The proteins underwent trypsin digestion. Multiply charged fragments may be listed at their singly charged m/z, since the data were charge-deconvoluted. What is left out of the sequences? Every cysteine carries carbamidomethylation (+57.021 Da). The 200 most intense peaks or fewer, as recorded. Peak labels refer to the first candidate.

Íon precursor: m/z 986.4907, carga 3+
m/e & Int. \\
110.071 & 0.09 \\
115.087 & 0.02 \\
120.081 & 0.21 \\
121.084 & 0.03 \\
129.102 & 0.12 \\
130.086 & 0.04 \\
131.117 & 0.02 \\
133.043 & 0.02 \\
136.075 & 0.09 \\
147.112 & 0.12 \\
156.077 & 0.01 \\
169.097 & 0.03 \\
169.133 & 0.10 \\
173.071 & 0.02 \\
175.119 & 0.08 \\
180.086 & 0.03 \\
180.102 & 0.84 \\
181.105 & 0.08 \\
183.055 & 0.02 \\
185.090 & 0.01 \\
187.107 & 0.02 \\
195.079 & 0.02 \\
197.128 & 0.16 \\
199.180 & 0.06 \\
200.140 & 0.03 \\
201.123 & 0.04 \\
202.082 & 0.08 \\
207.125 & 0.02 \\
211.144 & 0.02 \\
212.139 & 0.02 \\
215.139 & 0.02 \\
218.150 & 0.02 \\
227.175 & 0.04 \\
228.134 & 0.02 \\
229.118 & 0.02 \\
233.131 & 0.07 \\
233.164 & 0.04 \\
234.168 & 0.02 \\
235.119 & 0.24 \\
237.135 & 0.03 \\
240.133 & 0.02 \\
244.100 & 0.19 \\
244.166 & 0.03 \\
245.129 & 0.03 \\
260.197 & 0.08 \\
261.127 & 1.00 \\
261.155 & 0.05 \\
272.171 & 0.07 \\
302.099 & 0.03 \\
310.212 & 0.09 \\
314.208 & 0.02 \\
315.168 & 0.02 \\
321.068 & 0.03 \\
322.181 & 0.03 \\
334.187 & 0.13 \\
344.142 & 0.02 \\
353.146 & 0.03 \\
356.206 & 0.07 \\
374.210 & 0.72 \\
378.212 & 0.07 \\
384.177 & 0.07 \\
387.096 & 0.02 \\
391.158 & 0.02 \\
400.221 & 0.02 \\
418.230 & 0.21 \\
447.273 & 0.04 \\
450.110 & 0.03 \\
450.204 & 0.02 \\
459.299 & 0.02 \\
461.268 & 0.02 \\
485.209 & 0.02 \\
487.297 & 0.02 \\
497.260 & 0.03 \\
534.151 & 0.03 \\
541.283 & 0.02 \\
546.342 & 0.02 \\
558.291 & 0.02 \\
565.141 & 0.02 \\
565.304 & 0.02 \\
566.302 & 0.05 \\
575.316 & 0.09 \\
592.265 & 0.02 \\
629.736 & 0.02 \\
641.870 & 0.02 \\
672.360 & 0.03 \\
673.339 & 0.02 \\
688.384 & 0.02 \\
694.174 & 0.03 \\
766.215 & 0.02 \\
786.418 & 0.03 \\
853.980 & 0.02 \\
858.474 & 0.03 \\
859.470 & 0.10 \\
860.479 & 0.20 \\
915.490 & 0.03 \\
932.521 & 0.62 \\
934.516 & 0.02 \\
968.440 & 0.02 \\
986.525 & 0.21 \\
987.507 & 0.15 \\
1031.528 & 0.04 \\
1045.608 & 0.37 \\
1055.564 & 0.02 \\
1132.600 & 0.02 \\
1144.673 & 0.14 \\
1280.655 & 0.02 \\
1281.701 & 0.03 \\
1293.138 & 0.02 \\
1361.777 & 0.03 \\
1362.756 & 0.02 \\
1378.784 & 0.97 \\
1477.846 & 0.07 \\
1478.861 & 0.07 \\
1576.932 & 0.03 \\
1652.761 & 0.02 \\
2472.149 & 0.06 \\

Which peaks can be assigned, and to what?
| m/z | ion |
|---|---|
| 147.112 | y1 +K |
| 260.197 | y2 +I |
| 461.268 | y4 +SN |
| 575.316 | y5 +N |
| 418.230 | y7++ +FI |
| 932.521 | y8 +P |
| 1045.608 | y9 +L |
| 1144.673 | y10 +V |
| 1378.784 | y12 +PH |
| 1477.846 | y13 +V |
| 1576.932 | y14 +V |
| 261.127 | b2 +LM[Oxidation] |
| 374.210 | b3 +L |
| 487.297 | b4 +L |
| 688.384 | b6 +SN |
| 129.102 | y1-H2O |
| 130.086 | y1-NH3 |
| 558.291 | y5-NH3 |
| 915.490 | y8-NH3 |
| 1361.777 | y12-NH3 |
| 197.128 | b2-CH4SO |
| 310.212 | b3-CH4SO |
| 356.206 | b3-H2O |
| 233.131 | a2 |
| 459.299 | a4 |
| 199.180 | internal-LL-CO |
| 200.140 | internal-IN-CO |
| 201.123 | internal-LS |
| 202.082 | internal-SN |
| 207.125 | internal-PH-CO |
| 211.144 | internal-LP |
| 227.175 | internal-LL |
| 228.134 | internal-IN |
| 229.118 | internal-EV |
| 235.119 | internal-PH |
| 237.135 | internal-HV |
| 245.129 | internal-PF |
| 314.208 | internal-LLS |
| 315.168 | internal-LSN |
| 321.068 | internal-CC |
| 334.187 | internal-VPH |
| 447.273 | internal-PHVL |
| 450.110 | internal-CCE |
| 534.151 | internal-CEDE |
| 565.141 | internal-CCED |
| 110.071 | imm. H |
| 120.081 | imm. F |
| 133.043 | imm. C(cam) |
| 121.084 | imm. F iso1 |
| 1478.861 | y13 iso1 |

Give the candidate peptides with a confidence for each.
LM[Oxidation]LLSNCCEDEVVPHVLPFINSNIK
Certainty: secure, 99%

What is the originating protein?
SFRICE_008262 (SFRICE_008262, A0A2H1VCV7, Spodoptera frugiperda), residues 407 to 431 (not unique: other genes encoding it, 1).

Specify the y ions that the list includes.
y1, y2, y4, y5, y7, y8, y9, y10, y12, y13 and y14.

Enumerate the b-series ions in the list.
b2, b3, b4 and b6.

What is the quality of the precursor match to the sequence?
A theoretical m/z of 986.4905 puts the error at +0.2 ppm.